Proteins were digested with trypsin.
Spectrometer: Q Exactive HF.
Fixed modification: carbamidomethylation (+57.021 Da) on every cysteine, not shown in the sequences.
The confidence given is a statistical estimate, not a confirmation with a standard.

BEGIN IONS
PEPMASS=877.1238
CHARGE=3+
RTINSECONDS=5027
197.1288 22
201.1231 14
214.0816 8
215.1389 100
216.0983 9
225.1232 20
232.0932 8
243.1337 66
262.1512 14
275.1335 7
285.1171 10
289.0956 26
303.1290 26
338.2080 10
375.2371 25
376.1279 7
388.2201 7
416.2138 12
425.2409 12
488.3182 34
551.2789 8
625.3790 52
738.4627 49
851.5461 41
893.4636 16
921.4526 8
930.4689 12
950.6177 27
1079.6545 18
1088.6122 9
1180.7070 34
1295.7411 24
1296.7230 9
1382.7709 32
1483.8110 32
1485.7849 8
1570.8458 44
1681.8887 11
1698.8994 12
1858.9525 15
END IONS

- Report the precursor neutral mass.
  The expression (m/z − 1.00728) × 3 evaluates to 2628.350 Da.

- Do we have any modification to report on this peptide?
  Modifications to report: none.

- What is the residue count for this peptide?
  The peptide is 24 residues long.

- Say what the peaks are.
  y2+ +SR = 262.15; y3+ +L = 375.24; y4+ +L = 488.32; y5+ +H = 625.38; y6+ +L = 738.46; y7+ +I = 851.55; y8+ +V = 950.62; y9+ +E = 1079.65; y10+ +T = 1180.71; y11+ +D = 1295.74; y12+ +S = 1382.77; y13+ +T = 1483.81; y14+ +S = 1570.85; y15+ +Q = 1698.90; y16+ +C = 1858.95; b2+ +EL = 243.13; y15-NH3+ = 1681.89; y16-NH3++ = 921.45; b2-H2O+ = 225.12; b3-H2O+ = 338.21; b4-H2O+ = 425.24; a2+ = 215.14; int IS = 201.12; int SSG-H2O = 214.08; int QS = 216.10; int SSG = 232.09; int CQ = 289.10; int SSGA = 303.13; int CQS = 376.13

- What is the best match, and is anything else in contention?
  * ELISSGAICQSTSDTEVILHLLSR [99%]